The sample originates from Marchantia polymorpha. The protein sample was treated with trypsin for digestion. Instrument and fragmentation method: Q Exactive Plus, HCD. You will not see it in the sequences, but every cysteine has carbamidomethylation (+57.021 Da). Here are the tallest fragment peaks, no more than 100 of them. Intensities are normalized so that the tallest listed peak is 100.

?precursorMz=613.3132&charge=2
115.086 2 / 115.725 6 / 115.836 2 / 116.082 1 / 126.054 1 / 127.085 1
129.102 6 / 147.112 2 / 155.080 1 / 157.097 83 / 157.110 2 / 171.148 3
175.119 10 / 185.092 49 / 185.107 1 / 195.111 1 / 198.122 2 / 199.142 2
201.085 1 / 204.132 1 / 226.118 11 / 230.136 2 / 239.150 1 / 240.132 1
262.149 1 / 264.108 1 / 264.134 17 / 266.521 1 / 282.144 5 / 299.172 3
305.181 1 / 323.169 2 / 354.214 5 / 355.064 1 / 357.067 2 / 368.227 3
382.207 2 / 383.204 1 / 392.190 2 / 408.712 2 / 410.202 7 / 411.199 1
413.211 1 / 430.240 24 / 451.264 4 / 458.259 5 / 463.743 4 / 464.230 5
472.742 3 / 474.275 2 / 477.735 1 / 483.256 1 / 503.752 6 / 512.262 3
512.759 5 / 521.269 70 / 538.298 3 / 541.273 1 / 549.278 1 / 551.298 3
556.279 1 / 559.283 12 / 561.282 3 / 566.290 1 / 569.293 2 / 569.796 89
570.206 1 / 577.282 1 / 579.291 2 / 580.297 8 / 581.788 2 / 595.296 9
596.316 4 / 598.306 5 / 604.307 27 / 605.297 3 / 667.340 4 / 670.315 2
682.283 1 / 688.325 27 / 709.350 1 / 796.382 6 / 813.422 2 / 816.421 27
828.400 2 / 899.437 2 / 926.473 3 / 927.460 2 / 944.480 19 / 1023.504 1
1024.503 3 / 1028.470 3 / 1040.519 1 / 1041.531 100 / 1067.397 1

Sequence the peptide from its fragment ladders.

Precursor m/z 613.3132 at 2+ works out to 1224.612 Da neutral mass.

y ions in order from the C-terminus, measured from water plus a proton (19.018):
y1 175.119: +156.101 = R
y2 262.149: +87.030 = S
y4 430.240: +168.091 = possibly A + P
y5 559.283: +129.043 = E
y6 688.325: +129.042 = E
y7 816.421: +128.096 = K
y8 944.480: +128.059 = Q
y9 1041.531: +97.051 = P
Gap between the last y ion and the whole peptide (MH+): 184.09 = possibly P + S

Series: b; read from: N-terminus; start: a proton (1.007):
b2 185.092: +184.085 = possibly P + S
b3 282.144: +97.052 = P
b4 410.202: +128.058 = Q
b5 538.298: +128.096 = K
b6 667.340: +129.042 = E
b7 796.382: +129.042 = E

That gives (184.085 Da)PQKEE(168.091 Da)SR; these steps do not settle the rest.

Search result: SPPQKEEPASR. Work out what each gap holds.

SP weighs 184.085, for the gap of 184.085.
PA weighs 168.090, for the gap of 168.091.
Whole peptide: calculated 1224.610 Da, measured 1224.612.

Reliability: 0.99
Ion assignments: 1041.53 -> y9+; 569.80 -> y10++; 157.10 -> a2+; 521.27 -> y9++; 185.09 -> b2+; 604.31 -> prec-H2O++; 688.33 -> y6+; 816.42 -> y7+; 430.24 -> y4+; 944.48 -> y8+; 264.13 -> b3-H2O+; 559.28 -> y5+; 226.12 -> internal-PQ; 175.12 -> y1+; 410.20 -> b4+; 796.38 -> b7+; 282.14 -> b3+; 354.21 -> internal-PQK; 512.76 -> y9-NH3++; 464.23 -> y8-NH3++; 667.34 -> b6+; 451.26 -> internal-PPQK; 463.74 -> y8-H2O++; 538.30 -> b5+; 1024.50 -> y9-NH3+; 512.26 -> y9-H2O++; 926.47 -> y8-H2O+; 472.74 -> y8++; 561.28 -> y10-NH3++; 323.17 -> internal-PPQ; 927.46 -> y8-NH3+; 408.71 -> y7++; 670.32 -> y6-H2O+; 157.11 -> y1-H2O+; 198.12 -> internal-PQ-CO; 392.19 -> b4-H2O+; 382.21 -> a4+; 483.26 -> internal-PQKE; 195.11 -> internal-PP; 709.35 -> internal-PPQKEE; 413.21 -> y4-NH3+; 262.15 -> y2+; 541.27 -> y5-H2O+
Probably mixed in: VVEASANGHAGSK (2+), giving 147.11 -> y1+; 199.14 -> b2+; 556.28 -> y6+; 828.40 -> y9+; 899.44 -> y10+; 1028.47 -> y11+